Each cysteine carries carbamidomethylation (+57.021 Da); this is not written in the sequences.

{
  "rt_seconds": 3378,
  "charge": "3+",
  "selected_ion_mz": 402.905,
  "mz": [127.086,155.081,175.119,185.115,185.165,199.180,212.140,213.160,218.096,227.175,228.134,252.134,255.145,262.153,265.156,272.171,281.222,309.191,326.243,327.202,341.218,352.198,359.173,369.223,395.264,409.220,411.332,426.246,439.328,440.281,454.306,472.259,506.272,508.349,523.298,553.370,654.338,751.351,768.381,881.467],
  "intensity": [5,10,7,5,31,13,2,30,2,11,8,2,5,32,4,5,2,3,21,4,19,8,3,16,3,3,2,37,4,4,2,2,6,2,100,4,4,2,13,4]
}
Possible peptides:
- LVLLNMPGPPR: almost certain, 99%
Molecular formula: C55H95N15O13S
Calculated mass: 1205.6954 Da
Share of listed intensity explained: 93%
Bonds covered: 9 of 10
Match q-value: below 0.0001
Peak identities: y5 at 523.298 | y4 at 426.246 | y5(2+) at 262.153 | a2 at 185.165 | b2 at 213.160 | b3 at 326.243 | internal LLN at 341.218 | y3 at 369.223 | y7 at 768.381 | internal LL-28 at 199.180 | internal LL at 227.175 | internal PG at 155.081 | internal LN at 228.134 | y3-17 at 352.198 | y1 at 175.119 | y5-17 at 506.272 | y2 at 272.171 | internal PG-28 at 127.086 | y2-17 at 255.145 | y3(2+) at 185.115 | b5 at 553.370 | y6 at 654.338 | b4 at 439.328 | y8 at 881.467 | internal LNM at 359.173 | y4-17 at 409.220 | a4 at 411.332 | internal PGP at 252.134 | internal LLNM at 472.259 | y7-17 at 751.351

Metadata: Species listed for the study: Homo sapiens and Mus musculus. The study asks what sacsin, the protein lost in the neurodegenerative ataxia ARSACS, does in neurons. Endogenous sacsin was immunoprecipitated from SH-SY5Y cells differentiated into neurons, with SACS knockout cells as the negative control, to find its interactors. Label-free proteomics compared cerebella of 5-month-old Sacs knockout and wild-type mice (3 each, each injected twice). Sample details: strain: C57BL/6; material: cerebellum; genotype: wild type; extract: whole tissue lysate (8 M urea); method: Orbitrap Exploris 480. The digestion used trypsin. Fragmentation by HCD.